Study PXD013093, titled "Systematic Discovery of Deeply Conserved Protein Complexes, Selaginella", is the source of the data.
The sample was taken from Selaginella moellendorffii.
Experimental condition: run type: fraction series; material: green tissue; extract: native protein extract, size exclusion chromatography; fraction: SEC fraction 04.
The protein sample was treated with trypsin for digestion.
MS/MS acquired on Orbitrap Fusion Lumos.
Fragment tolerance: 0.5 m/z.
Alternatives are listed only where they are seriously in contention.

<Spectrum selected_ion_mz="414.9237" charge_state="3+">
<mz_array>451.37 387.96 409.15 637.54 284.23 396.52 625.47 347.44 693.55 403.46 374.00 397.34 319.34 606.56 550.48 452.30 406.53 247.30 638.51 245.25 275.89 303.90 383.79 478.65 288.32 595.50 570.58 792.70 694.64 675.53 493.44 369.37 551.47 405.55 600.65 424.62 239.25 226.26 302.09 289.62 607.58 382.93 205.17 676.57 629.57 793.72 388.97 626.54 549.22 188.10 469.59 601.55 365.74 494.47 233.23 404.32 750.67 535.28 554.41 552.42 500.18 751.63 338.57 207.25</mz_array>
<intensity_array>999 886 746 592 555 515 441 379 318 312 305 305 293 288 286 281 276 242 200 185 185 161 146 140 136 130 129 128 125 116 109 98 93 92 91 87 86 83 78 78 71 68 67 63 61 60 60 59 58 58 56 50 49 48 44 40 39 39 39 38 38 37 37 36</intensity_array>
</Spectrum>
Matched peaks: 226.26 -> y3++; 247.30 -> b5++; 275.89 -> y4++; 288.32 -> y2; 303.90 -> b6++; 319.34 -> y5++; 347.44 -> b7++; 387.96 -> b8-H2O++; 396.52 -> b4; 409.15 -> precursor-H2O+++; 424.62 -> y7++; 451.37 -> y3; 452.30 -> y3 13C; 478.65 -> b9++; 493.44 -> b5; 494.47 -> b5 13C; 550.48 -> y4; 551.47 -> y4 13C; 606.56 -> b6; 607.58 -> b6 13C; 637.54 -> y5; 638.51 -> y5 13C; 675.53 -> b7-H2O; 693.55 -> b7; 694.64 -> b7 13C; 750.67 -> y6; 792.70 -> b8; 793.72 -> b8 13C
Proposed sequence: KGPIPLSVYLR (0.99)
Modifications: none
Chemical formula: C59H99N15O14
Theoretical neutral mass: 1241.7496 Da
Precursor mass error: -0.3 ppm
Bond coverage: 6 of 10
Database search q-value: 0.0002
Taxon: Selaginella moellendorffii
Neutral mass: 1241.749 Da